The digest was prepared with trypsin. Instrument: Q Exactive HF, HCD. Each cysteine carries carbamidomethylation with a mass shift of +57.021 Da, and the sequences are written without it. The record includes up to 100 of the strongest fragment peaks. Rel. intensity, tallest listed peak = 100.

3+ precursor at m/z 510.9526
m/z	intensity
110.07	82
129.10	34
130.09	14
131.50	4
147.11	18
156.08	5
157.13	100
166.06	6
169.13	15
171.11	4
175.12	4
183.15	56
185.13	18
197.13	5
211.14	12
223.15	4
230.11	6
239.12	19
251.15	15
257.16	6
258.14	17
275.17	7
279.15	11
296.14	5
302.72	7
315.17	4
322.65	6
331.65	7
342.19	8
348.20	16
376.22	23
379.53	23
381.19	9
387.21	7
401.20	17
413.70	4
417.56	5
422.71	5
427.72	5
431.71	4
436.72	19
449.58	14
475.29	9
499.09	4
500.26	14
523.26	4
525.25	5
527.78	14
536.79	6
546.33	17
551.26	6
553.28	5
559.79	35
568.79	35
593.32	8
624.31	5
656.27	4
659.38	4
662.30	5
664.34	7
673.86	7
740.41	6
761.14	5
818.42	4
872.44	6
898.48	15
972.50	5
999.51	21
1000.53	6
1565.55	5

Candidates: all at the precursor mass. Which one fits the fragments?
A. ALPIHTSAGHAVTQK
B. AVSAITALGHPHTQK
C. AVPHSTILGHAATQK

A
Matched fragment ions of the b and y series: 13 for A, 5 for B and 4 for C.

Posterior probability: 0.99
Fragment matches:
147.11,y1 +K
275.17,y2 +Q
376.22,y3 +T
475.29,y4 +V
546.33,y5 +A
342.19,y6 2+ +H
740.41,y7 +G
898.48,y9 +SA
999.51,y10 +T
500.26,y10 2+
568.79,y11 2+ +H
673.86,y13 2+ +PI
449.58,y13 3+
185.13,b2 +AL
129.10,y1-H2O
130.09,y1-NH3
257.16,y2-H2O
258.14,y2-NH3
559.79,y11-H2O 2+
157.13,a2
171.11,int AV
183.15,int LP-CO
211.14,int LP
223.15,int IH-CO
230.11,int TQ
239.12,int HT
251.15,int IH
348.20,int PIH
110.07,immonium H